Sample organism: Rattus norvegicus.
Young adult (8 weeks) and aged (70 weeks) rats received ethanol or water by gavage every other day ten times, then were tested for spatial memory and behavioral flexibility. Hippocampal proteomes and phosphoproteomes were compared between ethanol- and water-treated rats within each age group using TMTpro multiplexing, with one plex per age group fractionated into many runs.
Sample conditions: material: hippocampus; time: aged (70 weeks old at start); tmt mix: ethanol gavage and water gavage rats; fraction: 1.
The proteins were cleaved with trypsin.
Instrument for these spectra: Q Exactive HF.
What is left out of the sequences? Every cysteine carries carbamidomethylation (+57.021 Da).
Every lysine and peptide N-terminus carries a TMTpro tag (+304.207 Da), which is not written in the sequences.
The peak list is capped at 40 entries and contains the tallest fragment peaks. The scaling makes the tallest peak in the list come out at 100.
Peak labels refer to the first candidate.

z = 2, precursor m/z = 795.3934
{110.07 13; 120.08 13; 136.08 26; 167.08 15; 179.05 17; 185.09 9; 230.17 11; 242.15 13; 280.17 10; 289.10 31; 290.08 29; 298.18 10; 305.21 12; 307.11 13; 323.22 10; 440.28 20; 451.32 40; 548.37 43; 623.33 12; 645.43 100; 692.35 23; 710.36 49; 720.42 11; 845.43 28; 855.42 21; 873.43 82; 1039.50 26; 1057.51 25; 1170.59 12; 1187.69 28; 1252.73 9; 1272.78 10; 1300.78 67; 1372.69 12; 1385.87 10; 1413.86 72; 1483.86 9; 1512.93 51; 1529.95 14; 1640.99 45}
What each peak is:
  873.43 b6
  710.36 b5
  289.10 y2-H2O
  290.08 y2-NH3
  845.43 a6
  136.08 imm Y
  1039.50 b8-H2O
  1057.51 b8
  692.35 b5-H2O
  855.42 b6-H2O
  179.05 y1
  307.11 y2
  623.33 b4
  305.21 tag ion
  1170.59 b9
  298.18 PSL internal
  280.17 PSL-H2O internal
Hits:
1. SSGSSYPSLLQC	almost certain
Calculated monoisotopic mass: 1588.7728 Da | Mass error: -0.3 ppm | Explained intensity: 41% | Cleavages seen: 7 of 11 | From protein: Trypsin (P00761) | Species: Sus scrofa | Precursor neutral mass: 1588.772 Da | Cleavage: one end was not made by the enzyme | Order not fixed by the main ion series: S1-S4, P7-S8